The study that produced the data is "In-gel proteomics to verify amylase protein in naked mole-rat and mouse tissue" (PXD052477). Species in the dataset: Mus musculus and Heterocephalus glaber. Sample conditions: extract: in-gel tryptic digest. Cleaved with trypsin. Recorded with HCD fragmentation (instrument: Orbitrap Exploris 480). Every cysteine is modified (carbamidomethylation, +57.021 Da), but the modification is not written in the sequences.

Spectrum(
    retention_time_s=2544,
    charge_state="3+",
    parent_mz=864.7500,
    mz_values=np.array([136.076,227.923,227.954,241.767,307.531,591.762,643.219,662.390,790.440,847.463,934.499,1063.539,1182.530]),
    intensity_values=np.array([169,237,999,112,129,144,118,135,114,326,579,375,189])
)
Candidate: YSEDRIGM[+15.9949]VDYALESGGASVISTR
Est. probability: 0.90
PTMs: oxidation on M8 | Bonds covered: 6 of 23 | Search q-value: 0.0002 | Neutral mass: 2591.228 Da | Stretches of unproven order: Y1-D10, Y11-L13, G17-A18, S19-R24
Ions assigned: 136.076 is immonium Y, 591.762 is b10++, 662.390 is y6, 790.440 is y8, 847.463 is y9, 934.499 is y10, 1063.539 is y11, 1182.530 is b10